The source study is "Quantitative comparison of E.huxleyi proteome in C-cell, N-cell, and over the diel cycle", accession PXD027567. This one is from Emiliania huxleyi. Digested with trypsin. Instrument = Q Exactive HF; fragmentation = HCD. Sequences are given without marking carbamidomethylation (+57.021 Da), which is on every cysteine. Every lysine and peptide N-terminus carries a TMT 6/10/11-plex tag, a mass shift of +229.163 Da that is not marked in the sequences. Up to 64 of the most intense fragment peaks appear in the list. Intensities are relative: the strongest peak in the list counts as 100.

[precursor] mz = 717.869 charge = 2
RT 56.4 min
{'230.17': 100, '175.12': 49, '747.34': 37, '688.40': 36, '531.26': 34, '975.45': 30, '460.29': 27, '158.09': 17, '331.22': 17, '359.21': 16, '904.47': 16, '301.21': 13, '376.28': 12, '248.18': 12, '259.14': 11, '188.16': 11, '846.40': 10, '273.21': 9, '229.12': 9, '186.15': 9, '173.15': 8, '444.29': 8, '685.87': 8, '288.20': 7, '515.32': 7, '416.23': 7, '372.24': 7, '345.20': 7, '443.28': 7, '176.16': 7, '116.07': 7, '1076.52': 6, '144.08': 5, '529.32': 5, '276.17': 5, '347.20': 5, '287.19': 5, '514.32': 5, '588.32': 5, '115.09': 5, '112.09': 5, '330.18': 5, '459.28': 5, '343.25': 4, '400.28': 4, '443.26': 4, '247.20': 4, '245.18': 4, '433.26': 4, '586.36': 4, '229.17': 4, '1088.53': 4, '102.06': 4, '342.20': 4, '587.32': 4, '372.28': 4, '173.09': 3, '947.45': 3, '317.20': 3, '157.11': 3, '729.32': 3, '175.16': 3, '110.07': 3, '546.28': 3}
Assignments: 230.17 [cleaved tag] | 175.12 [y1] | 747.34 [b5] | 688.40 [y6] | 531.26 [b3] | 975.45 [b7] | 460.29 [y4] | 158.09 [y1-NH3] | 331.22 [a1] | 359.21 [b1] | 904.47 [y8] | 259.14 [y2-NH3] | 846.40 [b6] | 229.12 [int VE] | 416.23 [b2] | 1076.52 [y10] | 276.17 [y2] | 347.20 [y3] | 112.09 [imm R-NH3] | 330.18 [y3-NH3] | 443.26 [y4-NH3] | 1088.53 [b8] | 102.06 [imm E] | 342.20 [int VEL] | 173.09 [int AT] | 947.45 [a7] | 157.11 [y1-H2O] | 729.32 [b5-H2O]
Interpretation: EGDTDVELATR (0.99)
Calculated mass: 1433.7201 Da | Matched intensity: 68% | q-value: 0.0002 | Protein match: Cyclic nucleotide-binding domain-containing protein (EMIHUDRAFT_450168, R1EKF4) | Protein positions: 86-96 | Stretches of unproven order: T4-D5